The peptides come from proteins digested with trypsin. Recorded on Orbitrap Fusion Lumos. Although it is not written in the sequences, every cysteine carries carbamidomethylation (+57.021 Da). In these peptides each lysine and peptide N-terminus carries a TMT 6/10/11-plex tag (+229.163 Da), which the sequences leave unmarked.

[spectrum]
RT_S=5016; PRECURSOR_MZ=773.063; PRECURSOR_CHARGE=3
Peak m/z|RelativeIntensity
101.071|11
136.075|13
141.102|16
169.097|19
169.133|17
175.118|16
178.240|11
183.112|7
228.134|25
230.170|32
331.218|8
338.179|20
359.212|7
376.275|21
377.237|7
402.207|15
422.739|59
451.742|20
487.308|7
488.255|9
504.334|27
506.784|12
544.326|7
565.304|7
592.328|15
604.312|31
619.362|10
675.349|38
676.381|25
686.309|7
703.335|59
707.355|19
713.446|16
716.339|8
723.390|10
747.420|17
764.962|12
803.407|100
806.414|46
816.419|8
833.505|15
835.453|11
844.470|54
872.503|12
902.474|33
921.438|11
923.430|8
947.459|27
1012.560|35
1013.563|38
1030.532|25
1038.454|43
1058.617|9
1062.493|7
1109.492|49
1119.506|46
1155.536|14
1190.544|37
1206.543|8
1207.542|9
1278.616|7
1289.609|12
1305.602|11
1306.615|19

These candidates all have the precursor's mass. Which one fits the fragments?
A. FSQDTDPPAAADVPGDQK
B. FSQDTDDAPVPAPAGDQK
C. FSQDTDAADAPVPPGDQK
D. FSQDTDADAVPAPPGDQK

B, FSQDTDDAPVPAPAGDQK.

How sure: secure, 99%
Marked peaks:
mz,ion
101.071,immonium Q
230.170,tag ion
376.275,y1
377.237,b1
422.739,y6²⁺
487.308,y2-NH3
504.334,y2
506.784,y8²⁺
592.328,b3
619.362,y3
676.381,y4
707.355,b4
747.420,y5
844.470,y6
923.430,b6
1012.560,y8
1013.563,y8 isotope
1038.454,b7
1109.492,b8
1206.543,b9
1207.542,b9 isotope